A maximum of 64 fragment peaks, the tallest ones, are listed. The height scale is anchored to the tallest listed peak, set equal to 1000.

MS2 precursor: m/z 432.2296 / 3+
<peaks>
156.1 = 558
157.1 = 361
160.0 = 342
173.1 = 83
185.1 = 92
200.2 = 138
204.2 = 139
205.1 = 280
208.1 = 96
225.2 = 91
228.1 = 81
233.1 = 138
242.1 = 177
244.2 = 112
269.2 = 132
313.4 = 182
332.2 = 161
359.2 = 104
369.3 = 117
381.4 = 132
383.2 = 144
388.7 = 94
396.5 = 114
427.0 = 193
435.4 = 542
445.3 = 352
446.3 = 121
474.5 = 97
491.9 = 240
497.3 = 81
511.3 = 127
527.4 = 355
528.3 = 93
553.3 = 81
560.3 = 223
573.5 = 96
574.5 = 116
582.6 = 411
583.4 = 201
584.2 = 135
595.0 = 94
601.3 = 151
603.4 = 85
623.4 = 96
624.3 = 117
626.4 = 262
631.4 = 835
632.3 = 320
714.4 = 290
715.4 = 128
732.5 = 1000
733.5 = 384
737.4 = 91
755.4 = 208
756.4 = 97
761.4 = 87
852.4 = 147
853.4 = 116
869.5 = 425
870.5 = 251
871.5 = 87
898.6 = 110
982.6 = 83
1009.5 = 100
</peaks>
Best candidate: LQAINEDKNIH
Match confidence: 0.99
Next best: none
Modifications: none | Elemental formula: C55H91N17O19 | Backbone bonds with an ion: 9 of 10 | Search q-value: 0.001 | Peptide ends: one end was not made by the enzyme
What each peak is:
156.1 → y1
225.2 → b2-NH3
242.1 → b2
269.2 → y2
313.4 → b3
383.2 → y3
435.4 → y7++
491.9 → y8++
511.3 → y4
527.4 → y9++
626.4 → y5
755.4 → y6
756.4 → y6 isotope
869.5 → y7
870.5 → y7 isotope
982.6 → y8

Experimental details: The sample: organism: enrichment culture (Acetobacterium wieringae and Comamonas sp.); material: cells; medium: H2/bicarbonate minimal medium; treatment: no isoprene; time: 10 days. Proteolytic enzyme: trypsin. Acquisition details: instrument Orbitrap Fusion Lumos, fragmentation HCD. Fragment tolerance: 0.5 m/z.